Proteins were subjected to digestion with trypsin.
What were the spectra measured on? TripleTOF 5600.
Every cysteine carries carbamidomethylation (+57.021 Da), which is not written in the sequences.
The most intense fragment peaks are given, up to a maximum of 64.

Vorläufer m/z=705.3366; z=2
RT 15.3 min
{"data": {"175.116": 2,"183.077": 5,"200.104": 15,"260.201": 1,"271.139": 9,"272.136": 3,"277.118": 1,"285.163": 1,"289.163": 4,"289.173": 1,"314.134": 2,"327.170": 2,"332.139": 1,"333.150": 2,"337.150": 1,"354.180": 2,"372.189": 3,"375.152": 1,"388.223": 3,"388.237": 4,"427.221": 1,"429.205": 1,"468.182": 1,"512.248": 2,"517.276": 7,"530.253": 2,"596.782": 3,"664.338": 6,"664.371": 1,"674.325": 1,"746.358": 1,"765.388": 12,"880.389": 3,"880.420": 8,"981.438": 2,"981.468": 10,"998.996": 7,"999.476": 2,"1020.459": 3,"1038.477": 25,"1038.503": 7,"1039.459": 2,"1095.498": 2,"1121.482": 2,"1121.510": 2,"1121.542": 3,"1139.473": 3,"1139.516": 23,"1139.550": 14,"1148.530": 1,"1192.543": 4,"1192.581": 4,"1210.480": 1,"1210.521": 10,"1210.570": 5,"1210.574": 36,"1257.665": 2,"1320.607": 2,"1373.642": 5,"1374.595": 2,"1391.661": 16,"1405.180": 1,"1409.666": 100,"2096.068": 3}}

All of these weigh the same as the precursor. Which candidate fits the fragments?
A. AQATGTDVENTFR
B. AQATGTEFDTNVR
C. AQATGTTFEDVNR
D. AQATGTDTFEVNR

D, i.e. AQATGTDTFEVNR.

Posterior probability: 0.99
Fragment ions: [(175.116, "y1"), (289.163, "y2"), (388.237, "y3"), (517.276, "y4"), (664.338, "y5"), (765.388, "y6"), (880.420, "y7"), (981.468, "y8"), (1038.477, "y9"), (1139.516, "y10"), (1210.570, "y11"), (200.104, "b2"), (271.139, "b3"), (372.189, "b4"), (429.205, "b5"), (530.253, "b6"), (1121.510, "b11"), (272.136, "y2-NH3"), (1020.459, "y9-H2O"), (1192.543, "y11-H2O"), (596.782, "y11-H2O^2"), (1320.607, "y12-H2O"), (183.077, "b2-NH3"), (354.180, "b4-H2O"), (512.248, "b6-H2O"), (1409.666, "p"), (375.152, "internal TGTD")]